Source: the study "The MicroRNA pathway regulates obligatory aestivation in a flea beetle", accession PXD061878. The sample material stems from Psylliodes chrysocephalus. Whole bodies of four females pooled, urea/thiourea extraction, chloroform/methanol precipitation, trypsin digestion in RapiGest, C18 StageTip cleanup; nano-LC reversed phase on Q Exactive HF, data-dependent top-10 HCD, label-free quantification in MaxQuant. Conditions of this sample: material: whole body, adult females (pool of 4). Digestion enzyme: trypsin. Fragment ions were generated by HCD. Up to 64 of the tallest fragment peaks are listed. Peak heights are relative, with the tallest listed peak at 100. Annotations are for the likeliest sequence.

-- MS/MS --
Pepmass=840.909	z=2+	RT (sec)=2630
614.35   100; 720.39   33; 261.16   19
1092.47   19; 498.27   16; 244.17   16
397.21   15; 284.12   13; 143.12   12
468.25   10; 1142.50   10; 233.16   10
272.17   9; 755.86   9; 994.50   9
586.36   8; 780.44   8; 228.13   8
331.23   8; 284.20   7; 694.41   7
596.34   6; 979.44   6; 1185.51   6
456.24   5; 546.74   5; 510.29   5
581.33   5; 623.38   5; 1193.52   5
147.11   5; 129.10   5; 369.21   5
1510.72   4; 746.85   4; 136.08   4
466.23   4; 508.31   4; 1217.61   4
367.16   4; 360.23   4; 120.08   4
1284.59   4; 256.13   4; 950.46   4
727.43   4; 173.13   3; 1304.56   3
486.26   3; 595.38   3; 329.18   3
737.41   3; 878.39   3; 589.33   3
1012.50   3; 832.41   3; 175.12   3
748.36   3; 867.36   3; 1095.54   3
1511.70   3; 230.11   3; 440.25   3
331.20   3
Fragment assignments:
147.11  y1
878.39  y7
979.44  y8
1142.50  y9
1510.72  y13
755.86  y13^2
129.10  y1-18
746.85  y13-18^2
143.12  a1
832.41  precursor-17^2
136.08  Imm-Y
Proposed sequence: [+57.0215]-LPGTIYTAC[+57.0215]EEIEK
How sure: tentative, 40%
Close rivals: n/a
Measured neutral mass: 1679.803 Da